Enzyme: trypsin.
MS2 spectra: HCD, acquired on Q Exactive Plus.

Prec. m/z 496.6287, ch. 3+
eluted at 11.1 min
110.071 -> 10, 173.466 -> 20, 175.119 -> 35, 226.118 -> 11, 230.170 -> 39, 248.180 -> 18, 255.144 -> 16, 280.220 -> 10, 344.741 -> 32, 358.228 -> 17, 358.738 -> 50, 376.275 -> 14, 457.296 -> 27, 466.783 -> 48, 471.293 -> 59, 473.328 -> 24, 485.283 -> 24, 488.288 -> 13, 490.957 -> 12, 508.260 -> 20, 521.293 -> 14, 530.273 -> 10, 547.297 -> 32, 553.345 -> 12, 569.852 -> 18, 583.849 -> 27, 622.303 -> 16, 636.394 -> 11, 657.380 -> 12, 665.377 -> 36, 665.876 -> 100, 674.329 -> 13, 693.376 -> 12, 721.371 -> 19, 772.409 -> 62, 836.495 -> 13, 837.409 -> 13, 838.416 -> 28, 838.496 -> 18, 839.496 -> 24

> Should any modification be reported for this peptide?
Yes, specifically a TMT 6/10/11-plex tag on the N-terminus and a TMT 6/10/11-plex tag on K1.

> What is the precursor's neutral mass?
1486.864 Da, found by subtracting 1.00728 from the m/z and multiplying the difference by 3.

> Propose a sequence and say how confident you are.
(tmt)-K(tmt)EPQPQFR
Conf.: 0.95
Could also be: none

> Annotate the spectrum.
y1 175.119
y4 547.297
y6 772.409
b2^2 358.738
b4^2 471.293
b6^2 583.849
b7^2 657.380
y4-NH3 530.273
p-NH3^3 490.957
cleaved tag 230.170